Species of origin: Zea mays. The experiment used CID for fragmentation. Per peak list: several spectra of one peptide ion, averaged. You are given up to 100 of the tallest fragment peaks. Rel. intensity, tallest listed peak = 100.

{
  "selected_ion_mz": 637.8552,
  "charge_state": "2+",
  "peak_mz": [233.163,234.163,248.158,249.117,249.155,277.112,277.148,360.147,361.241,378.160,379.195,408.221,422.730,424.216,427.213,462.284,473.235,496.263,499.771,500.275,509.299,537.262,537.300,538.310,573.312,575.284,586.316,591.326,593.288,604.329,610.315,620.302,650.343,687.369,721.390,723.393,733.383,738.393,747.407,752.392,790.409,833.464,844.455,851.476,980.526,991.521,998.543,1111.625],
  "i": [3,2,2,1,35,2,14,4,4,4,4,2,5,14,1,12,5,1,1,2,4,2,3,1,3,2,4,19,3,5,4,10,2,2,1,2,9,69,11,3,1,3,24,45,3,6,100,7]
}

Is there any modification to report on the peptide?
The answer is no.

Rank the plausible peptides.
YIFLFETITK
Confidence: very strong

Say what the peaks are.
y2 (248.158); y3 (361.241); y4 (462.284); y5 (591.326); y6 (738.393); y7 (851.476); y8 (998.543); y8++ (499.771); y9 (1111.625); b2 (277.148); b3 (424.216); b4 (537.300); y5-H2O (573.312); y7-H2O (833.464); y8-H2O (980.526); a2 (249.155); a4 (509.299); int FE-CO (249.117); int FE (277.112); int FET-H2O (360.147); int FET (378.160); int FLF (408.221); int FLFE (537.262); y8++ M+1 (500.275); b4 M+1 (538.310)

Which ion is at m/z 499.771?
Assignment for m/z 499.771: y8++, i.e. the last 8 residues (FLFETITK), charge 2+.

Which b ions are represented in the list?
b2, b3 and b4.

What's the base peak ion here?
m/z 998.543 is due to y8, that is, the last 8 residues (FLFETITK), charge 1+.